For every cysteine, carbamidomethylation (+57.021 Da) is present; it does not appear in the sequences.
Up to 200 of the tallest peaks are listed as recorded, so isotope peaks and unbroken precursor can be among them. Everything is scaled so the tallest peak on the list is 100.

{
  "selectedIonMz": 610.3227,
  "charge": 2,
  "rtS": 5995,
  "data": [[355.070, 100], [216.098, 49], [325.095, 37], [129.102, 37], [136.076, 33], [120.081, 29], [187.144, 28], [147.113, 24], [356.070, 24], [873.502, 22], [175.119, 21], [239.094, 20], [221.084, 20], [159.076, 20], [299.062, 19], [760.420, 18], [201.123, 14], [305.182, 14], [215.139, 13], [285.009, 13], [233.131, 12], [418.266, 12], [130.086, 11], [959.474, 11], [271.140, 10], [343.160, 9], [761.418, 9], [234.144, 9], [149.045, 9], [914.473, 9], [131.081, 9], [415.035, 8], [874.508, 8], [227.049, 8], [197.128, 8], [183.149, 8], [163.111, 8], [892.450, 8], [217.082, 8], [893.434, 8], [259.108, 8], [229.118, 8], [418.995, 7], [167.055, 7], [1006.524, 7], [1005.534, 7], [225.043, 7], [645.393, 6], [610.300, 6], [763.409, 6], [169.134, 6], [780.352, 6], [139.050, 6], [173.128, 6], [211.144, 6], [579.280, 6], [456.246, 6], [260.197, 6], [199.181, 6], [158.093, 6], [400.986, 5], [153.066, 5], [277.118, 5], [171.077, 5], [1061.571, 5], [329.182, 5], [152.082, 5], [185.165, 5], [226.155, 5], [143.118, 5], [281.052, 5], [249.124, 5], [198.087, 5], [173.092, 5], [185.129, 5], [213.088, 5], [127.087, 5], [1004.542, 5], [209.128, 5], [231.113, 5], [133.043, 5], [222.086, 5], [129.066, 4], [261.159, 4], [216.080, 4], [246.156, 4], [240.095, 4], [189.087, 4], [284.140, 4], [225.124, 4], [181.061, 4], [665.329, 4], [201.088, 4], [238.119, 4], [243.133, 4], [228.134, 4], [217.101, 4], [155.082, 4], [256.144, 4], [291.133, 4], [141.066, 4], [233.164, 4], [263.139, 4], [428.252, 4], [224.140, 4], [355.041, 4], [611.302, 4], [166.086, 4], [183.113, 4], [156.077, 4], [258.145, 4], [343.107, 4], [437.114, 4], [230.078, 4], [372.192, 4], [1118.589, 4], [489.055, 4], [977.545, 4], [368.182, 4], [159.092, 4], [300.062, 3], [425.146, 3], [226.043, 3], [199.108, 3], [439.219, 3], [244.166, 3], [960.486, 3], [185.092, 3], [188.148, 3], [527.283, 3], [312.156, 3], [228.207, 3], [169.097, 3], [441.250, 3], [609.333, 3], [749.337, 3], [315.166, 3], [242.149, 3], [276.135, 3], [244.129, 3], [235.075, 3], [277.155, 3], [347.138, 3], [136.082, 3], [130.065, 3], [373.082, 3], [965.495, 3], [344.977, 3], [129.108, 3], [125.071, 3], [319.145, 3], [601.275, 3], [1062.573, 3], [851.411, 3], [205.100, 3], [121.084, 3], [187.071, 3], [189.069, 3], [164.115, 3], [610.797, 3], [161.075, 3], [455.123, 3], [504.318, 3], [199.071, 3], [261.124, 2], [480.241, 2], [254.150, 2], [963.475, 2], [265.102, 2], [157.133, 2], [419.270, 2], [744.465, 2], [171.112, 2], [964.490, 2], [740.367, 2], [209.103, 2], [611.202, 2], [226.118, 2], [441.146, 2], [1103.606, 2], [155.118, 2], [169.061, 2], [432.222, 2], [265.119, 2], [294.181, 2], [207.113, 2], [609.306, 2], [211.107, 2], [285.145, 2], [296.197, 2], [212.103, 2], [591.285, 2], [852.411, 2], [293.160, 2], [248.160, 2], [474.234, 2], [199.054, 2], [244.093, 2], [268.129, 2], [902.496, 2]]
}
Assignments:
147.113  y(1) +K
234.144  y(2) +S
305.182  y(3) +A
418.266  y(4) +L
645.393  y(6) +NI
760.420  y(7) +D
873.502  y(8) +L
1004.542  y(9) +M
1061.571  y(10) +G
1118.589  y(11) +G
159.076  b(2) +TG
216.098  b(3) +G
347.138  b(4) +M
129.102  y(1)-H2O
130.086  y(1)-NH3
428.252  y(8)-H2O^2
141.066  b(2)-H2O
198.087  b(3)-H2O
131.081  a(2)
319.145  a(4)
343.160  int. LDN
456.246  int. LDNI
217.101  b(3) isotope
419.270  y(4) isotope
761.418  y(7) isotope
874.508  y(8) isotope
1062.573  y(10) isotope
Rank 1: TGGMLDNILASK [confident, 99%]
Calculated monoisotopic mass: 1218.6278 Da | Share of listed intensity explained: 23% | Bond coverage: 10 of 11 | From protein: ATP-citrate synthase (ACLY, P53396) | Neutral mass: 1218.631 Da

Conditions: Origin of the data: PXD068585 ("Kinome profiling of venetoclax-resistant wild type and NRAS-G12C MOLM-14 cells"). The material is from Homo sapiens. Experimental condition: strain: MOLM-14; material: cells; genotype: NRAS G12C; extract: multiplexed kinase inhibitor bead enrichment. Digestion was done with trypsin. The peptide ions were fragmented by HCD; the mass spectrometer was Q Exactive HF.